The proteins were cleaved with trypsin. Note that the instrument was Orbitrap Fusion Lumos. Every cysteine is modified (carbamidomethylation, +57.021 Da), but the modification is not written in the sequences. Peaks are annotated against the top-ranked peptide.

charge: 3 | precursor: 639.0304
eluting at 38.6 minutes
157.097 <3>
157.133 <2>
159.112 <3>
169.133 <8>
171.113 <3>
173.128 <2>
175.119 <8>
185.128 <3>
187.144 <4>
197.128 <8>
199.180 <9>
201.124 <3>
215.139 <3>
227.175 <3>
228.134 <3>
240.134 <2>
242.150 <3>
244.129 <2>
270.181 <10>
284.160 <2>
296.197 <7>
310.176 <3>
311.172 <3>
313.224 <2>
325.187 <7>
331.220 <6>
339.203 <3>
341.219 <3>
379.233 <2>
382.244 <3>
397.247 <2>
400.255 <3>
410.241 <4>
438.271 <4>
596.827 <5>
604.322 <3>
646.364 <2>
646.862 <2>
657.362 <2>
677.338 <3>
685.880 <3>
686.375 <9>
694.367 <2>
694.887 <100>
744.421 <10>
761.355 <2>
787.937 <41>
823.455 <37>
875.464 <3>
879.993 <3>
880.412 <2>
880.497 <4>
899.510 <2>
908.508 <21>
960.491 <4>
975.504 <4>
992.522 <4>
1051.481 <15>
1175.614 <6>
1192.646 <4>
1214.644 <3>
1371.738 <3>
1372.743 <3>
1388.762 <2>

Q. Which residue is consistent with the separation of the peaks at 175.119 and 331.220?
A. The interval measures 156.101 and matches arginine (R), residue mass 156.101.

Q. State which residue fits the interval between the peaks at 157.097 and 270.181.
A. The residue matching the gap of 113.084 is leucine or isoleucine (L/I), residue mass 113.084.

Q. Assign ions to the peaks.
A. 157.10: b(2) | 157.13: int(LA-CO) | 169.13: int(VP-CO) | 171.11: int(GL) | 173.13: int(SL-CO) | 175.12: y(1) | 185.13: int(LA) | 197.13: int(VP) | 201.12: int(SL) | 228.13: int(LN) | 242.15: int(GLA) | 270.18: b(3) | 284.16: int(SVP) | 296.20: int(VPV) | 313.22: a(4) | 331.22: y(2) | 341.22: b(4) | 397.25: int(PVSL) | 410.24: b(5)-H2O | 596.83: y(10)++ | 646.36: y(11)++ | 646.86: y(11)++ 13C | 677.34: y(5)-NH3 | 685.88: y(12)-H2O++ | 686.38: y(12)-NH3++ | 694.37: y(5) | 694.89: y(12)++ | 744.42: y(13)++ | 787.94: y(14)++ | 823.46: y(15)++ | 879.99: y(16)++ | 880.50: y(16)++ 13C | 899.51: y(17)-H2O++ | 908.51: y(17)++ | 975.50: y(8)-NH3 | 992.52: y(8) | 1175.61: y(10)-NH3 | 1192.65: y(10) | 1371.74: y(12)-NH3 | 1372.74: y(12)-NH3 13C | 1388.76: y(12)

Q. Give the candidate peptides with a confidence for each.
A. VGLASVPVSLNAIYAERR, probability 99%

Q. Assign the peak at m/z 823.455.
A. m/z 823.455 = y(15)++; the last 15 residues (ASVPVSLNAIYAERR), charge 2+.

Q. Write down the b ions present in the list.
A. b2, b3 and b4.